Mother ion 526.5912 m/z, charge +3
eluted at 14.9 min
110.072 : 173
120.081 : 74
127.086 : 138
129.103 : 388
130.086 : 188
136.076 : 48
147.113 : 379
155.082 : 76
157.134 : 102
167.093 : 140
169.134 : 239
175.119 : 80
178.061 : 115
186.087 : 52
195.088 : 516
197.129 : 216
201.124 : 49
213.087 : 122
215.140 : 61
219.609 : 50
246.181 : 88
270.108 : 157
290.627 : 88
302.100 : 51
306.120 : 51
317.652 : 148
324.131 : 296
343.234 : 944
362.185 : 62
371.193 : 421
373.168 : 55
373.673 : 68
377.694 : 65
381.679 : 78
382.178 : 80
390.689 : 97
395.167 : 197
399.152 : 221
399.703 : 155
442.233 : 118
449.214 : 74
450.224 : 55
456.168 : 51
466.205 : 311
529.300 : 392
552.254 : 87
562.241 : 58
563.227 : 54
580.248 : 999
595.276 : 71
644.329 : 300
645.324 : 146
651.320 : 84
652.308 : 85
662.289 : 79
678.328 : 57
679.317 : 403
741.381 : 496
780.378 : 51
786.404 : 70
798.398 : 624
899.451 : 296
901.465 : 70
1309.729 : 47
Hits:
1. GHEAANVTGPDGEPVK (confident)
Modifications: none
Molecular formula: C66H104N20O25
Theoretical neutral mass: 1576.7481 Da
Mass error: +2.3 ppm
Intensity explained: 85%
Neutral mass: 1576.752 Da
Residues the ladder does not order: G1-H2, G12-E13
Ion assignments:
110.072: Imm-H
127.086: int GP-CO
129.103: y1-H2O
130.086: y1-NH3
147.113: y1
155.082: int GP
167.093: a2
169.134: int PV-CO
186.087: int AN
195.088: b2
197.129: int PV
201.124: int VT
213.087: int PD
246.181: y2
270.108: int GPD
290.627: b6^2+
302.100: int DGE
306.120: b3-H2O
324.131: b3
343.234: y3
362.185: y7-H2O^2+
371.193: y7^2+
381.679: b8-H2O^2+
390.689: b8^2+
395.167: b4
399.152: int PDGE
399.703: y8^2+
450.224: y9^2+
466.205: b5
529.300: y5
552.254: a6
562.241: b6-H2O
563.227: b6-NH3
580.248: b6
595.276: int PDGEPV
644.329: y6
651.320: a7
662.289: b7-NH3
679.317: b7
741.381: y7
798.398: y8
899.451: y9

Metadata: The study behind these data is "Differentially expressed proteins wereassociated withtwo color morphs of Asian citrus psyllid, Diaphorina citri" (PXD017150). Species sampled: Diaphorina citri. Cleaved with trypsin. Data acquired on Q Exactive.